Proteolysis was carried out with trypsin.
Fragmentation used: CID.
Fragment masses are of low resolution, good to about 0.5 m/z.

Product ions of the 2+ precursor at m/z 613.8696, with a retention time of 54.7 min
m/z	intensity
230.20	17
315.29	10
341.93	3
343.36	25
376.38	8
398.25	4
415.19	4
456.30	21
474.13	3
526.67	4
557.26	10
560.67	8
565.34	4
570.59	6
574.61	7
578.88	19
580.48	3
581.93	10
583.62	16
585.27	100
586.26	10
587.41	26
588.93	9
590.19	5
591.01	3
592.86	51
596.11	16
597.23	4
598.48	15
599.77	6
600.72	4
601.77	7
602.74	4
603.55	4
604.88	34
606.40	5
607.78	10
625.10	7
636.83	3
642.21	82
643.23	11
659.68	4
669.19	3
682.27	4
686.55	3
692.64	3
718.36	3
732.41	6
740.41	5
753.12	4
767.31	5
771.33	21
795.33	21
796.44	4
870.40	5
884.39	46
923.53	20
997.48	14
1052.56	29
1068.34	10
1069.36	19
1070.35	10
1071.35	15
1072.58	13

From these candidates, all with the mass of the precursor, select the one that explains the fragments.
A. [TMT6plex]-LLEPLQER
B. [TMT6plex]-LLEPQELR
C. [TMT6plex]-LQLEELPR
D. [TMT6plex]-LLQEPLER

It's A: [TMT6plex]-LLEPLQER. b and y ions matched to peaks: 10 for A, 8 for B, 4 for C and 7 for D.

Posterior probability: 99%
Fragment ions: 585.27 b3; 642.21 y5; 884.39 y7; 604.88 p-H2O++; 1052.56 b7; 795.33 b5; 771.33 y6; 456.30 b2; 923.53 b6; 643.23 y5 isotope; 586.26 b3 isotope; 557.26 a3; 315.29 a1; 682.27 b4; 796.44 b5 isotope; 415.19 y3-NH3